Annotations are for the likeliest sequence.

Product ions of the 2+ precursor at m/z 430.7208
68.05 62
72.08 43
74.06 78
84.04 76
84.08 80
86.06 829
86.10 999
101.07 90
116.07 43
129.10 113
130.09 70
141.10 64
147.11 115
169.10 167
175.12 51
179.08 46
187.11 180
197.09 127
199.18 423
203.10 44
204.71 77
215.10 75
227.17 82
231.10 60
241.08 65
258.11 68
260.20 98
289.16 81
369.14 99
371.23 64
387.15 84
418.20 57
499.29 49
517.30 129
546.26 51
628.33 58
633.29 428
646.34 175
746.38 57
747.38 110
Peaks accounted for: 147.11 [y1 +K]; 260.20 [y2 +L]; 517.30 [y4 +EQ]; 646.34 [y5 +E]; 747.38 [y6 +T]; 215.10 [b2 +[+42.0106]-AT]; 129.10 [y1-H2O]; 130.09 [y1-NH3]; 371.23 [y3-NH3]; 499.29 [y4-H2O]; 628.33 [y5-H2O]; 197.09 [b2-H2O]; 86.06 [a1]; 187.11 [a2]; 203.10 [int. TE-CO]; 231.10 [int. TE]; 258.11 [int. EQ]; 369.14 [int. EEQ-H2O]; 387.15 [int. EEQ]; 74.06 [immonium T]; 84.04 [immonium E-H2O]; 84.08 [immonium K-NH3]; 86.10 [immonium L/I]; 101.07 [immonium Q]
What it could be:
- [+42.0106]-ATEEQLK | 85%
Molecular formula: C36H61N9O15
Calculated monoisotopic mass: 859.4287 Da
Error: -1.9 ppm
Intensity explained: 68%
Bonds covered: 5 of 6
Residues the ladder does not order: E4-Q5

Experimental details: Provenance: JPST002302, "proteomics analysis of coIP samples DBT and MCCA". The sample is from Mus musculus. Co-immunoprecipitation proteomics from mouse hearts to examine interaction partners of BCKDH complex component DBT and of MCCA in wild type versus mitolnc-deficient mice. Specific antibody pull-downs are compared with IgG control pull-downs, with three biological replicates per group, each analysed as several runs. The sample: genotype: wild type; treatment: IgG control pull-down. Enzyme used for proteolysis: trypsin. Peptides were fragmented with HCD and the spectra were recorded on Q Exactive.